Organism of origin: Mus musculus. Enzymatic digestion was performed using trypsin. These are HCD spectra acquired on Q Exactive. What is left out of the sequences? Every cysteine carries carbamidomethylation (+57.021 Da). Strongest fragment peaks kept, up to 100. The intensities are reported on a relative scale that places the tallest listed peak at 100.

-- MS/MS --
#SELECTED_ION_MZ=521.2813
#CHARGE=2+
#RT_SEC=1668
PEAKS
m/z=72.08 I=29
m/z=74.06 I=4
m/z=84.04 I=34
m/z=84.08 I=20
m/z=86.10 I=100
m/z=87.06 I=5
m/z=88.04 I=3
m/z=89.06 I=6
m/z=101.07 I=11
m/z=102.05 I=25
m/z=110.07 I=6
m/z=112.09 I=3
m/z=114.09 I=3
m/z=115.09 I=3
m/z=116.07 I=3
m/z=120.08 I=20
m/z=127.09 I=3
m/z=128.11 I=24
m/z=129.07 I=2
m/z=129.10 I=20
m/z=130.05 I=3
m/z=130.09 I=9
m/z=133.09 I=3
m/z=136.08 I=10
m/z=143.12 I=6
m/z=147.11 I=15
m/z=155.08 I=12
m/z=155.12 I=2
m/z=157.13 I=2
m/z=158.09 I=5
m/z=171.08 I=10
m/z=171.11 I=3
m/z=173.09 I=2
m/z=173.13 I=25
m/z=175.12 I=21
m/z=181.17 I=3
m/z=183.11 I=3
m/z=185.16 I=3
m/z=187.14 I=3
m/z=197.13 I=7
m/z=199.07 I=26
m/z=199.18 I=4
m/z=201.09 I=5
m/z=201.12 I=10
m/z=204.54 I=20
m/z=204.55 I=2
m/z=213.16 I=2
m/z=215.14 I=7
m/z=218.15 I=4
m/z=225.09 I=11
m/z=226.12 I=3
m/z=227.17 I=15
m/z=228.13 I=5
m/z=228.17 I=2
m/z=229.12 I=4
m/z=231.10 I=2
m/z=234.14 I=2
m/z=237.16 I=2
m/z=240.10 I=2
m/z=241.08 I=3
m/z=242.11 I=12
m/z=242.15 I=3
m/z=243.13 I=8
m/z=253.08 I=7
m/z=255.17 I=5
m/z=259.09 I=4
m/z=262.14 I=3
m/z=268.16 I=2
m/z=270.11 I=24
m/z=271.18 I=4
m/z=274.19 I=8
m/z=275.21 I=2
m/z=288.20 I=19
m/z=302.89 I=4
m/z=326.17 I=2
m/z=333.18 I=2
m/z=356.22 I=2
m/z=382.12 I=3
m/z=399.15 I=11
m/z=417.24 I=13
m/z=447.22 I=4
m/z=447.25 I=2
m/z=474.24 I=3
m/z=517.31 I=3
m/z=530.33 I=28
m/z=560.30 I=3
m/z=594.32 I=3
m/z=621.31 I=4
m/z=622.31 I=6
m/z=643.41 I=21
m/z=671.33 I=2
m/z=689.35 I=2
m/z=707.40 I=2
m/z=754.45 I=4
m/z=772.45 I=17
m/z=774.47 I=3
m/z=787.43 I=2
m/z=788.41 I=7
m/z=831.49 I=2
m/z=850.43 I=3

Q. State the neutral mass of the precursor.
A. The expression (m/z − 1.00728) × 2 evaluates to 1040.548 Da.

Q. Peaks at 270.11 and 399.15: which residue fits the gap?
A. The observed gap, 129.04, agrees with the residue mass of glutamate (E), 129.04.

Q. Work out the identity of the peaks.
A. 147.11 y1 +K; 275.21 y2 +K; 530.33 y5 +SAP; 643.41 y6 +L; 772.45 y7 +E; 84.04 b1 +(+26)-G; 270.11 b3 +GE; 399.15 b4 +E; 129.10 y1-H2O; 130.09 y1-NH3; 754.45 y7-H2O; 242.11 a3; 84.08 Imm-K-NH3; 86.10 Imm-L/I; 102.05 Imm-E

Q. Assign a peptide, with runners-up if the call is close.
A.
1. (+26)-GGEELSAPKK | 85%
2. other | 15%

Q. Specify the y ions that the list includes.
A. y1, y2, y5, y6 and y7.

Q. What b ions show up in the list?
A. b1, b3 and b4.

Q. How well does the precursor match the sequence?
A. Calculated m/z 521.2824 implies an error of -2.1 ppm.

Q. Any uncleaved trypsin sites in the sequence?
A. 1 (after K9).